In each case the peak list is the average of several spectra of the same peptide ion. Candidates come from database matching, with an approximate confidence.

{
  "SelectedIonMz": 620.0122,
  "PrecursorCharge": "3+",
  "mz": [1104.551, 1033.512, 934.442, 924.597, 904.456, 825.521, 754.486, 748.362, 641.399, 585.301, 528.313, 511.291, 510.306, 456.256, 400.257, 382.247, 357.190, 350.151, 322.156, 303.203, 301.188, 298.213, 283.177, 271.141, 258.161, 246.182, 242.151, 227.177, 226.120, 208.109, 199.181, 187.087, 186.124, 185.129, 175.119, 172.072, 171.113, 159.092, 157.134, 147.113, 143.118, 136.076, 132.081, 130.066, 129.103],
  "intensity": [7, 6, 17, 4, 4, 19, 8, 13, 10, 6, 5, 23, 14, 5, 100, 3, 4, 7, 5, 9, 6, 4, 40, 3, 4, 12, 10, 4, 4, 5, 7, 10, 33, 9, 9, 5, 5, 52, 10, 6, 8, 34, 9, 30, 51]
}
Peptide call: GKGNVEYWVALIQPGKV
Match probability: 99%
Modifications: none
Molecular formula: C87H136N22O23
Theoretical neutral mass: 1857.0149 Da
Explained intensity: 77%
Bonds covered: 13 of 16
Protein: Large ribosomal subunit protein uL16 (rplP, P0ADY7)
Position in protein: 85-101
Taxon: Escherichia coli
Fragment annotation: immonium Y 136.076; int(VA-CO) 143.118; int(AL-CO) 157.134; immonium W 159.092; int(VA) 171.113; int(GN) 172.072; int(AL) 185.129; b2 186.124; int(LI-CO) 199.181; b3-NH3 226.120; int(LI) 227.177; int(IQ) 242.151; y2 246.182; int(GNV) 271.141; int(PGK) 283.177; int(ALI) 298.213; y3 303.203; int(YW-CO) 322.156; int(YW) 350.151; b4 357.190; y4-H2O 382.247; y4 400.257; b5 456.256; y5-NH3 511.291; y5 528.313; b6 585.301; y6 641.399; b7 748.362; y7 754.486; y8 825.521; y9 924.597; b8 934.442; b9 1033.512; b10 1104.551

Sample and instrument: Taxonomy: Escherichia coli. Peptides were fragmented with HCD.